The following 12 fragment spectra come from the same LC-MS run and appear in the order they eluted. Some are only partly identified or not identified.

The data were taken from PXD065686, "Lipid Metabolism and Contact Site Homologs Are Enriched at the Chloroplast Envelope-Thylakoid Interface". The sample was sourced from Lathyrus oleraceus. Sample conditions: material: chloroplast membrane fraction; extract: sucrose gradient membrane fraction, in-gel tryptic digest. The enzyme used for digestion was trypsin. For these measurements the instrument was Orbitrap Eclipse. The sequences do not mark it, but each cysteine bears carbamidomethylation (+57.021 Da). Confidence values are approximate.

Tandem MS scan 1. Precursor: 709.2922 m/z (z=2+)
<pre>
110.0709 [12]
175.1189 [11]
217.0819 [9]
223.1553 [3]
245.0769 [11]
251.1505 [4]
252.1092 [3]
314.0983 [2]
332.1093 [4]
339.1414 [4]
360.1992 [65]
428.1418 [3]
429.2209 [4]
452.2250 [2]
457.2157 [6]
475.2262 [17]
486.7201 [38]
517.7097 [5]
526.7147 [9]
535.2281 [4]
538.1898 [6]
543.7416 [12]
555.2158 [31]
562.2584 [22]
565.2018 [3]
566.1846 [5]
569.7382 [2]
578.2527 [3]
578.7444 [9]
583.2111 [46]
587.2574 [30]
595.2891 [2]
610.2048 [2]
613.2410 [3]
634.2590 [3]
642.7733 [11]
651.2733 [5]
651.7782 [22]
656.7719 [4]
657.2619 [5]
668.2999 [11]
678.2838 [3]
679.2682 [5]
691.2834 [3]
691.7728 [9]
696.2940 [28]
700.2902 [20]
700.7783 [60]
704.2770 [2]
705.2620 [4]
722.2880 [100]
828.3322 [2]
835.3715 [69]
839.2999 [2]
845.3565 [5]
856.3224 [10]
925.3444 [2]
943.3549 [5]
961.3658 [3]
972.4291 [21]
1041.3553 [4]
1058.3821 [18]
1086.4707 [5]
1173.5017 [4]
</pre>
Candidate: no peptide assigned
Seems to contain ions of: DESNHICSNGQR/2 at m/z 708.80, with y1 175.1189, b2 245.0769, b3 332.1093, y3 360.1992, b5 583.2111, b6 696.2940, b7 856.3224, b8 943.3549

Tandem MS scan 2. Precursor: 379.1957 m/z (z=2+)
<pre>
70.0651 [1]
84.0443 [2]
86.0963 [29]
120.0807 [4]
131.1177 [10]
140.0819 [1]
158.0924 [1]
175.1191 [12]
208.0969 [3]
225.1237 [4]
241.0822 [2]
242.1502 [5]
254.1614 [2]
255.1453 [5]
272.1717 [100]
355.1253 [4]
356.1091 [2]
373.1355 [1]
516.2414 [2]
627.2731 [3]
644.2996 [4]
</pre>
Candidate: no peptide assigned

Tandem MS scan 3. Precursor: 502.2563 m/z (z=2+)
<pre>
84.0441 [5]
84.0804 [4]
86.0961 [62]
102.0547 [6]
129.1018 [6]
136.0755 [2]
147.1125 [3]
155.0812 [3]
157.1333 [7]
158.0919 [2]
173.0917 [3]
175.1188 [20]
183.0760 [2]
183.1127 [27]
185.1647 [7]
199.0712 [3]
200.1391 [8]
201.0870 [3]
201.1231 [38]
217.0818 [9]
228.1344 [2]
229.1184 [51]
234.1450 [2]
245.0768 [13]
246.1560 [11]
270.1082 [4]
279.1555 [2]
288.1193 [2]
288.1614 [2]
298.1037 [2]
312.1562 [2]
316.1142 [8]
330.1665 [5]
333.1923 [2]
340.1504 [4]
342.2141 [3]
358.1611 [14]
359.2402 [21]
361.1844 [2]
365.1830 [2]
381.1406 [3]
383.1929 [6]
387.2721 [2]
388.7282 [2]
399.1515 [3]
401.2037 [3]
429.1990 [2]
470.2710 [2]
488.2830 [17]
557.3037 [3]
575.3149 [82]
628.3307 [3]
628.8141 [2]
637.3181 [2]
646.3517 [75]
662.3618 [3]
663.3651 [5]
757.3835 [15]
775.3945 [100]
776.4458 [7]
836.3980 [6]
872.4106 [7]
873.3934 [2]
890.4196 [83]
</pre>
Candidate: VEESLAEAR [low]; alternatively VEESALEAR [very low]
The order of two neighbouring residues is in doubt.
Peak annotations for the leading candidate:
175.1188,y1
246.1560,y2
646.3517,y6
775.3945,y7
229.1184,b2
358.1611,b3
158.0919,y1-NH3
757.3835,y7-H2O
340.1504,b3-H2O
201.1231,a2
330.1665,a3
173.0917,internal AE-CO
183.0760,internal AE-H2O
199.0712,internal ES-H2O
201.0870,internal AE
217.0818,internal ES
401.2037,internal ESLA
84.0441,imm(E-H2O)
86.0961,imm(L/I)
102.0547,imm(E)

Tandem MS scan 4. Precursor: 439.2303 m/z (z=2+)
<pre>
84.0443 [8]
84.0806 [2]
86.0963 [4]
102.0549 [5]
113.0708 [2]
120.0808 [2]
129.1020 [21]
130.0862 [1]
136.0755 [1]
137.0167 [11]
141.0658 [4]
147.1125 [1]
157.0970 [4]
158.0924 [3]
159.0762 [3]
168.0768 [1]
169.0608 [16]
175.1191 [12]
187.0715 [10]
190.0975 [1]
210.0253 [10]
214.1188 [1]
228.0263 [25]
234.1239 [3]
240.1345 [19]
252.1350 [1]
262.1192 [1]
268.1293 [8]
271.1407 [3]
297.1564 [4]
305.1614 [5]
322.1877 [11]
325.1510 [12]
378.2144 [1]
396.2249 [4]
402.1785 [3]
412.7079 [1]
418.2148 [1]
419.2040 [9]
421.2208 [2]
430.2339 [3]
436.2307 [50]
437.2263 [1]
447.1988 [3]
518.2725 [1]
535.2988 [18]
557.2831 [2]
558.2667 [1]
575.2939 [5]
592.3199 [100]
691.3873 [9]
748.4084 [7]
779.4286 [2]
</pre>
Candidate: none found

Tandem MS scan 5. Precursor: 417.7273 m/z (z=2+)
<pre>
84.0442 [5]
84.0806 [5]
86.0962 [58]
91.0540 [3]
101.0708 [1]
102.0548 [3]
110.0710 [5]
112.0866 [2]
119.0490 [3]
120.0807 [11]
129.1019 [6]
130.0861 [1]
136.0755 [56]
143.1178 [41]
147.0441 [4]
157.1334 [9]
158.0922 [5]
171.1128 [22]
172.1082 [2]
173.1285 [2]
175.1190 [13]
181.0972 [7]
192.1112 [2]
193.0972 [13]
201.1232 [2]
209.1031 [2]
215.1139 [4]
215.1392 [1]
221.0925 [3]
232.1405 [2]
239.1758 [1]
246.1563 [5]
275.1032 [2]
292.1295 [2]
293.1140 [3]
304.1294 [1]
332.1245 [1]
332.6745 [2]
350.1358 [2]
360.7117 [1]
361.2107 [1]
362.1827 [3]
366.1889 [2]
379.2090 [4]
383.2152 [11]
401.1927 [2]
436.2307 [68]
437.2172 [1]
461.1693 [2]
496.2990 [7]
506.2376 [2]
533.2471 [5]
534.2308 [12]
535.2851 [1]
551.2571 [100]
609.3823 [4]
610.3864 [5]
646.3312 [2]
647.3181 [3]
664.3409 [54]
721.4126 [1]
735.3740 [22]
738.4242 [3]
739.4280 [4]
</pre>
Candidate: GIINDFR [very low]; alternatively GILNDFR [very low]
The I/L forms fit the peaks equally well.
Peak annotations for the leading candidate:
175.1190,y1
437.2172,y3
551.2571,y4
664.3409,y5
332.6745,y5^2
171.1128,b2
158.0922,y1-NH3
533.2471,y4-H2O
534.2308,y4-NH3
646.3312,y5-H2O
647.3181,y5-NH3
143.1178,a2
86.0962,imm(L/I)
112.0866,imm(R-NH3)
120.0807,imm(F)
Probably mixed in: YQGYELIHAR/3 at m/z 417.22, with y2 246.1563, b2 292.1295, y3 383.2152, y4 496.2990, y5 609.3823, y6 738.4242

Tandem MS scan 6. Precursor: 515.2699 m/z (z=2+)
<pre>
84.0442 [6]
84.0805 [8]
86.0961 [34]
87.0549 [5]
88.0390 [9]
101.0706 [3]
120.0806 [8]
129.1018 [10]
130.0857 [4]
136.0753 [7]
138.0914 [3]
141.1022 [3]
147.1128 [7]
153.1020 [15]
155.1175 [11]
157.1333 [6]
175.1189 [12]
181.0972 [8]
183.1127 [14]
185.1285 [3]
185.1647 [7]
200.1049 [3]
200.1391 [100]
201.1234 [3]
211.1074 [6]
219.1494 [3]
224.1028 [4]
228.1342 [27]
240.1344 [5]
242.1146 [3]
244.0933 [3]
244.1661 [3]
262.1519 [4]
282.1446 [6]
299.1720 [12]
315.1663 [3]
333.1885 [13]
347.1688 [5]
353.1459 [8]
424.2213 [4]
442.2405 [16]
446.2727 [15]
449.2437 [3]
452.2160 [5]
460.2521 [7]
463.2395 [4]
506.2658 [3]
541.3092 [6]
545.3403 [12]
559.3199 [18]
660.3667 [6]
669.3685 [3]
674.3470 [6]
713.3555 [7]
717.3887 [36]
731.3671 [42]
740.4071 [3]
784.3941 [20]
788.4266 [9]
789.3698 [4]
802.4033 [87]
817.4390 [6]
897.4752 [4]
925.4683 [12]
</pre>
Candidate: unknown

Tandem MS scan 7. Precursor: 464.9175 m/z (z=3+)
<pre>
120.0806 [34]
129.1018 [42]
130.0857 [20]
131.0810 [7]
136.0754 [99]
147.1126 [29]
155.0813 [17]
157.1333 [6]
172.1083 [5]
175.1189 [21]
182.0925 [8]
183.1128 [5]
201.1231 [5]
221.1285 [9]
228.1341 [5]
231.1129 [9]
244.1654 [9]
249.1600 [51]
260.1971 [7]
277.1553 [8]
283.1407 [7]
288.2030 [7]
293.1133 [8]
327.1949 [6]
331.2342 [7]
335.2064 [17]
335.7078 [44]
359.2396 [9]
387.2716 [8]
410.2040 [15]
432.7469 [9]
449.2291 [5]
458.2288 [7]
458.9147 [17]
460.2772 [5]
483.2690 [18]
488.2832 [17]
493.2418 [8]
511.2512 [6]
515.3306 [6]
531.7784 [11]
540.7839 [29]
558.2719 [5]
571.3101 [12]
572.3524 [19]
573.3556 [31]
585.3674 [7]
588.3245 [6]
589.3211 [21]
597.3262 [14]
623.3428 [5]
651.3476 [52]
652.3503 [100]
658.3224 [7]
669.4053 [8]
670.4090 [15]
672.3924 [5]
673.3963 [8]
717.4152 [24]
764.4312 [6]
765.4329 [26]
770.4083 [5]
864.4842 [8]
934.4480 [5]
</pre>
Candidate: no confident match

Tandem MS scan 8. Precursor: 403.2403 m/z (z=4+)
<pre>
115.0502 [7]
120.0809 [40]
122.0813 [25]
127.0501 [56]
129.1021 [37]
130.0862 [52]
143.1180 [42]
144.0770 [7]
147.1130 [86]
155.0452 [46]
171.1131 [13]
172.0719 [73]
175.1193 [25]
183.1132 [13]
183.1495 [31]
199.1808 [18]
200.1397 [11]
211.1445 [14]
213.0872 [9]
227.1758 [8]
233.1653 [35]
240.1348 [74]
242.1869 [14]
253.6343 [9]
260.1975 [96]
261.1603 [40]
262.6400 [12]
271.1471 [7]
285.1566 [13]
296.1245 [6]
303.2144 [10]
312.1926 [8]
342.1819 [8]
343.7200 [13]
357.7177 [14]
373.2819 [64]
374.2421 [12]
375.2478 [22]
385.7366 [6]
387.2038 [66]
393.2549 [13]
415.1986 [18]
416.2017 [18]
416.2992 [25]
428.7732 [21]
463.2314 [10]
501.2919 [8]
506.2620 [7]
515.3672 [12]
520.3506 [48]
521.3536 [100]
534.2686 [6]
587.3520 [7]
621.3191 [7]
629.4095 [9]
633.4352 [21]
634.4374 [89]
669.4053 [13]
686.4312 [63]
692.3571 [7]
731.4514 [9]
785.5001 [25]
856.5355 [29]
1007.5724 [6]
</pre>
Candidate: not identified

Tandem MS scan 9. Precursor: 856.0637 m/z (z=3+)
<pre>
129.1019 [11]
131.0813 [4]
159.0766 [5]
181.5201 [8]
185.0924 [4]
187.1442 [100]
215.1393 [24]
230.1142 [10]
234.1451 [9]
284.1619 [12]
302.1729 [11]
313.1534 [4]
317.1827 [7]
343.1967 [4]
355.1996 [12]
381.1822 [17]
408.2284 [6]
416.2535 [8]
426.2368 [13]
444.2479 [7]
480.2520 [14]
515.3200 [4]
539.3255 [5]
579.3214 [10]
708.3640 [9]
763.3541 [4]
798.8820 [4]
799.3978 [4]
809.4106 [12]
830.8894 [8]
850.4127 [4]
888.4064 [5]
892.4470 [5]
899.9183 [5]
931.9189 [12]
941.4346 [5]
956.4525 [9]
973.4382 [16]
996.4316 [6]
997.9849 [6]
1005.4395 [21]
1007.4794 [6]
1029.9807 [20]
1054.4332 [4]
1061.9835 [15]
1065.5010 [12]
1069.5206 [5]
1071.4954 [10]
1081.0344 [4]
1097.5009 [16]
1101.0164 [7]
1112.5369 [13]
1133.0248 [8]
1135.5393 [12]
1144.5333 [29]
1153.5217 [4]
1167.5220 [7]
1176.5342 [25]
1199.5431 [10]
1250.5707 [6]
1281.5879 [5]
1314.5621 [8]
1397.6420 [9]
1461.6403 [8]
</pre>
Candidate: not identified

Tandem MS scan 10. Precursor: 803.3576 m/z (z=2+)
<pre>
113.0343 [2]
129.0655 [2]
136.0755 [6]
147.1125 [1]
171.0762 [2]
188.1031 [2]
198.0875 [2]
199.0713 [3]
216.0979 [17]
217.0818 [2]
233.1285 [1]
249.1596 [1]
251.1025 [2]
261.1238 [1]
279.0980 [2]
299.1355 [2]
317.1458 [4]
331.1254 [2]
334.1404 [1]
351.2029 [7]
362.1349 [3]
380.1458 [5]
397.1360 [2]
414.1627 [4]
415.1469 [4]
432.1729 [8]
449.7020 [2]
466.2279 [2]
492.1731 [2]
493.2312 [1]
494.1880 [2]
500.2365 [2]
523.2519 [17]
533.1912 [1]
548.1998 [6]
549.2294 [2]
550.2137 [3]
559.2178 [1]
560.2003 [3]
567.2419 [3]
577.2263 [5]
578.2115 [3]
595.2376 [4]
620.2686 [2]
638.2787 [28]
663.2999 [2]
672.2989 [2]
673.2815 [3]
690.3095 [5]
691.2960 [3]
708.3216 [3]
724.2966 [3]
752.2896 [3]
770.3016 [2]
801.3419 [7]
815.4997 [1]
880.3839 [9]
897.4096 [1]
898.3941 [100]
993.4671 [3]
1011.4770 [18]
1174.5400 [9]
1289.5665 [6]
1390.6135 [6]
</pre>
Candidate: not identified

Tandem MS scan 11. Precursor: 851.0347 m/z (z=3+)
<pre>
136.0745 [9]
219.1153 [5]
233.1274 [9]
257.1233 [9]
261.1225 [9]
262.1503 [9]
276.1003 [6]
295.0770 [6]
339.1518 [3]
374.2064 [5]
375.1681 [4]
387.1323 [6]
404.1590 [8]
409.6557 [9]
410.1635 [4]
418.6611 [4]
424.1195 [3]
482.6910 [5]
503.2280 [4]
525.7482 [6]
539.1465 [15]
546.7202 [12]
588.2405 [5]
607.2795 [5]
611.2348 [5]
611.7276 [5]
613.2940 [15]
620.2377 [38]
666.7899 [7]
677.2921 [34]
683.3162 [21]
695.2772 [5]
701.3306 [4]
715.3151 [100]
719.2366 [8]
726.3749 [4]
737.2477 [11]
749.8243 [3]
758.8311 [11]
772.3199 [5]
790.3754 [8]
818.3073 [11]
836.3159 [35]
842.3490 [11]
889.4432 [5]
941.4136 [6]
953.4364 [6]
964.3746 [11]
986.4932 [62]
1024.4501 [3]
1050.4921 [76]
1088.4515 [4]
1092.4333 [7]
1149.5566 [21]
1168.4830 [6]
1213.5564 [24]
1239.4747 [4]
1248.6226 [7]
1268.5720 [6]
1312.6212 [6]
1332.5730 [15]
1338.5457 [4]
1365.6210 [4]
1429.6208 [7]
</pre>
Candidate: none found
Seems to contain ions of: GQSPPFM(ox)VFACSDSR/2 at m/z 851.37, with y2 262.1503, y6 695.2772, y7 842.3490, y8 941.4136, y9 1088.4515, y11 1332.5730, y12 1429.6208

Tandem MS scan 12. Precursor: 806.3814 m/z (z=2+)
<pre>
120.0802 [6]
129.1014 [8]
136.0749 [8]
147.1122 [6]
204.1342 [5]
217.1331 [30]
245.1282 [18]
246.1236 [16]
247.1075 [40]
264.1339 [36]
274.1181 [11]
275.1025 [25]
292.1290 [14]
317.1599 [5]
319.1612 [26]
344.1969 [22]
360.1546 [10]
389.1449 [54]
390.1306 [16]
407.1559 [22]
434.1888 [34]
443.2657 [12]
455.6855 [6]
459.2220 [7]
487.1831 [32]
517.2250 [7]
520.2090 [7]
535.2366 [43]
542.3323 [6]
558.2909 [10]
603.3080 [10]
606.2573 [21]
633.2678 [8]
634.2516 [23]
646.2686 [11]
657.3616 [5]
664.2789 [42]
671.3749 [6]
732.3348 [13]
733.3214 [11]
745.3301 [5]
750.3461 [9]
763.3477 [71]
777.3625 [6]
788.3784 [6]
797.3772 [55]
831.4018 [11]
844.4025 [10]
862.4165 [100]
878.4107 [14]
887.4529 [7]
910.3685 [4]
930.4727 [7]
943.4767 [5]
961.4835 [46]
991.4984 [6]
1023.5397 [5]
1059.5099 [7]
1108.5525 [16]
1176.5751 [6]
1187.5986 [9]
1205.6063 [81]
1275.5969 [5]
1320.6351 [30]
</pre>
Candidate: not identified